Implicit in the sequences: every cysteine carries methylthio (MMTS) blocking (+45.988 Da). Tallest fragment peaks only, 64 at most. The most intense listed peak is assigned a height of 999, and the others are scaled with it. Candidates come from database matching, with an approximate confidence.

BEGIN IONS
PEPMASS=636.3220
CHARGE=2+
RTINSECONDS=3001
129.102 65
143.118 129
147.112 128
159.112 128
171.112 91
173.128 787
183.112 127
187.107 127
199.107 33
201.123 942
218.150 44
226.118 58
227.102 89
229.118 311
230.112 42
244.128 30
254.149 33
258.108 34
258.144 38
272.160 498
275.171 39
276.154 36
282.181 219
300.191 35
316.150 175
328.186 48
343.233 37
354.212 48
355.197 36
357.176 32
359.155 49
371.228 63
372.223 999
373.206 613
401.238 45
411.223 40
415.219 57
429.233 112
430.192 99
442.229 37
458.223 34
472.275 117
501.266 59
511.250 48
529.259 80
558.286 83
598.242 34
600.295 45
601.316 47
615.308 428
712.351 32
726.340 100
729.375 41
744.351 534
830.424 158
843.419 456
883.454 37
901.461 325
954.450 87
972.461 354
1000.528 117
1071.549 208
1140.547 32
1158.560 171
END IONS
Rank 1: ISVEVEGGEPGAK (confidence 90%)
Formula: C54H90N14O21 | Monoisotopic mass: 1270.6405 Da | Error: -8.7 ppm | Explained intensity: 69% | Neutral mass: 1270.629 Da | Order not shown by the fragments: none
Ions assigned: [(129.102, "y1-H2O"), (147.112, "y1"), (159.112, "internal SV-CO"), (173.128, "a2"), (183.112, "b2-H2O"), (187.107, "internal SV"), (199.107, "internal EP-CO"), (201.123, "b2"), (218.150, "y2"), (226.118, "internal PGA"), (227.102, "internal EP"), (229.118, "internal VE"), (258.144, "y3-NH3"), (275.171, "y3"), (282.181, "b3-H2O"), (300.191, "b3"), (316.150, "internal SVE"), (328.186, "internal VEV"), (354.212, "y4-H2O"), (355.197, "y4-NH3"), (372.223, "y4"), (401.238, "a4"), (411.223, "b4-H2O"), (415.219, "internal SVEV"), (429.233, "b4"), (501.266, "y5"), (558.286, "y6"), (615.308, "y7"), (726.340, "y8-H2O"), (744.351, "y8"), (843.419, "y9"), (954.450, "y10-H2O"), (972.461, "y10"), (1140.547, "y12-H2O"), (1158.560, "y12")]
Apparently also in the isolation window: SLAVATQEVPEK, charge 2, m/z 636.35; its peaks: b3 272.160, y2 276.154, b4 371.228, y3 373.206, y4 472.275, y5 601.316, y6 729.375, y7 830.424, y8 901.461, y9 1000.528

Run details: Source species: Marchantia polymorpha. The protease used was trypsin. Note that the data were acquired on Orbitrap Exploris 480 with HCD fragmentation.